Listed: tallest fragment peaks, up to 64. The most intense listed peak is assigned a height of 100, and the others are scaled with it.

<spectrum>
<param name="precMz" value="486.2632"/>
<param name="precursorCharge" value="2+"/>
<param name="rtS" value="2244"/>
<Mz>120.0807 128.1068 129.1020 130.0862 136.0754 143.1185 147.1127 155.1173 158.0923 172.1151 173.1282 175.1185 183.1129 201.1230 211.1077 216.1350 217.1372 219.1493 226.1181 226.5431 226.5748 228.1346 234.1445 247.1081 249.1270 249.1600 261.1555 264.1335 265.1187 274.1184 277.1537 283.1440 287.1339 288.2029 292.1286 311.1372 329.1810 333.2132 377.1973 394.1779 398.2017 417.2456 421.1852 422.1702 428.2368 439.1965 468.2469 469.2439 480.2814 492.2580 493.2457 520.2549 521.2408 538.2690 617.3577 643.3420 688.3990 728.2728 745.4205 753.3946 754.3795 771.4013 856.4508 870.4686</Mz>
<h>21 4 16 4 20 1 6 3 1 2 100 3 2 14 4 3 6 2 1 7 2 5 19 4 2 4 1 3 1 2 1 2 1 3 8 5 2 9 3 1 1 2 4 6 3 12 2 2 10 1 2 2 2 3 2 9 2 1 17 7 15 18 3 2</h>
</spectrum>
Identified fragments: y1+ +K = 147.1127, y2+ +S = 234.1445, y3+ +V = 333.2132, y4+ +F = 480.2814, y5+ +Y = 643.3420, y6+ +Q = 771.4013, y7+ +V = 870.4686, b2+ +TV = 201.1230, b3+ +Q = 329.1810, y1-H2O+ = 129.1020, y1-NH3+ = 130.0862, y2-H2O+ = 216.1350, y6-H2O+ = 753.3946, y6-NH3+ = 754.3795, y6-H2O++ = 377.1973, b2-H2O+ = 183.1129, a2+ = 173.1282, internal VQ = 228.1346, internal QY-CO = 264.1335, internal YF-CO = 283.1440, internal QY = 292.1286, internal YF = 311.1372, internal QYF = 439.1965, internal VQYF = 538.2690, F immonium = 120.0807, Y immonium = 136.0754
Peptide call: TVQYFVSK (prob. 0.99)
Modifications: none; Calculated monoisotopic mass: 970.5124 Da; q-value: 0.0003

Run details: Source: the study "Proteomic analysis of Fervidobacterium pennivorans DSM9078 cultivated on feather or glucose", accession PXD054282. Source organism: Fervidobacterium pennivorans DSM 9078. Sample details: strain: DSM 9078; genome: CP003260. The peptides result from digestion with trypsin. Note that the instrument was Orbitrap Exploris 480.